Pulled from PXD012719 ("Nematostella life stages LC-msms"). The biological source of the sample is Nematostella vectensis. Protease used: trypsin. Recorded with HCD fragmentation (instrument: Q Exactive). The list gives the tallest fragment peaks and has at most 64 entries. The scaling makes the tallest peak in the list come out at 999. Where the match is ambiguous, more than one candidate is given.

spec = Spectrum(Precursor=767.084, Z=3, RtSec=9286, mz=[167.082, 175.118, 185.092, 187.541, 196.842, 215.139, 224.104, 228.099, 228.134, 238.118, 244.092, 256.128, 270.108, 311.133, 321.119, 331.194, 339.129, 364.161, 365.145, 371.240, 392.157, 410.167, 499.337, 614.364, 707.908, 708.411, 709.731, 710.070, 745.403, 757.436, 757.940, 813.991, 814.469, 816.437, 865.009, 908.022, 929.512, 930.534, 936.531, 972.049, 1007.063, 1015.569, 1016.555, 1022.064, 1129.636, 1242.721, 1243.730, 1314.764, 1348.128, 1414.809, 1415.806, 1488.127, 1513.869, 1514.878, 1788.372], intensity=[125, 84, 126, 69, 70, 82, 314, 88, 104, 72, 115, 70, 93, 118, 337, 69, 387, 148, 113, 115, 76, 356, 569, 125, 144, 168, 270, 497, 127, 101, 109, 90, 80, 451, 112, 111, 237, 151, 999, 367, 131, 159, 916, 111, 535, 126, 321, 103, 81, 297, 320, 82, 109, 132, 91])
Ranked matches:
1. DGPSAGSTIVTALLSLAMDKPVR (99%)
Modified residues: none
Elemental formula: C99H171N27O33S
Intensity explained: 76%
Cleavages seen: 18 of 22
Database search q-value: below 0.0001
Species: Nematostella vectensis
Neutral mass: 2298.230 Da
Stretches of unproven order: D1-G2, S7-T8, T11-A12, P21-V22
Annotation:
175.118: y1 +R
371.240: y3 +PV
499.337: y4 +K
614.364: y5 +D
745.403: y6 +M
816.437: y7 +A
929.512: y8 +L
1016.555: y9 +S
1129.636: y10 +L
1242.721: y11 +L
1414.809: y13 +TA
707.908: y13++
1513.869: y14 +V
757.436: y14++
813.991: y15++ +I
908.022: y17++ +ST
936.531: y18++ +G
972.049: y19++ +A
1015.569: y20++ +S
709.731: y21+++ +P
270.108: b3 +DGP
1007.063: y20-NH3++
339.129: b4-H2O
410.167: b5-H2O
167.082: PS-H2O internal
185.092: PS internal
215.139: TI internal
238.118: PSA-H2O internal
256.128: PSA internal
708.411: y13++ isotope
710.070: y21+++ isotope
757.940: y14++ isotope
1415.806: y13 isotope
1514.878: y14 isotope